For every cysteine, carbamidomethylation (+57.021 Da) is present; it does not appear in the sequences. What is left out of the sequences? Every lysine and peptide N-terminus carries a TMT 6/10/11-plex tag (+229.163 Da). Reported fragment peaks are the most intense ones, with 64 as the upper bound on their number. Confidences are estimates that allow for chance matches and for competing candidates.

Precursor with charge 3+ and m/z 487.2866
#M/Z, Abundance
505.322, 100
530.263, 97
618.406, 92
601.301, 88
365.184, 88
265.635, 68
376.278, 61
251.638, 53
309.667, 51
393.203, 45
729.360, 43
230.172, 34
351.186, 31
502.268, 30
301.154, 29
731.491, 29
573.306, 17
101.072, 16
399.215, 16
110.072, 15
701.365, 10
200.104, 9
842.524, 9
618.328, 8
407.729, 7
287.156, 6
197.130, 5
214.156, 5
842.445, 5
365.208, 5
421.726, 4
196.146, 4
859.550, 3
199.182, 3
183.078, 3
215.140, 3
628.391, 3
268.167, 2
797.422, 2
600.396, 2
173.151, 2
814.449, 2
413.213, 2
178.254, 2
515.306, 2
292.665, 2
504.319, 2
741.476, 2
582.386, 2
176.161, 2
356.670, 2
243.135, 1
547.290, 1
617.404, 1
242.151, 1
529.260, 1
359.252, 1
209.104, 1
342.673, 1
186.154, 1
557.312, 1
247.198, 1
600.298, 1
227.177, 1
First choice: M[+31.9898]HAQILEK - 90%
Mods: dioxidation on M1
Formula: C58[13C]8H112N14[15N]2O18S
Error: +7.5 ppm
Backbone bonds with an ion: 7 of 7
Protein match: Rubrerythrin (Dhaf_2304, B8FTA1)
Position in protein: 43-50
Organism: Desulfitobacterium hafniense
Order not fixed by the main ion series: none
Marked peaks:
101.072,imm. Q
110.072,imm. H
199.182,IL-CO internal
200.104,AQ internal
209.104,HA internal
214.156,QI-CO internal
215.140,LE-CO internal
227.177,IL internal
230.172,tag ion
242.151,QI internal
243.135,LE internal
265.635,b2++
301.154,b3++
356.670,b4-NH3++
359.252,y1-NH3
365.184,b4++
365.208,a1
376.278,y1
393.203,b1
413.213,b5-NH3++
421.726,b5++
502.268,a2
505.322,y2
530.263,b2
573.306,a3
600.396,y3-H2O
601.301,b3
618.406,y3
701.365,a4
729.360,b4
731.491,y4
814.449,a5
842.445,b5
842.524,y5-NH3
859.550,y5

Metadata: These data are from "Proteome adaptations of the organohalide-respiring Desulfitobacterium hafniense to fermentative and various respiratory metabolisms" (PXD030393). Species: Desulfitobacterium hafniense DCB-2. Conditions of this sample: strain: DCB-2; material: cells; extract: OFF-Gel peptide fraction; fraction: 09. Digestion protease: trypsin. Fragment spectra were generated by HCD and measured on Orbitrap Fusion Lumos.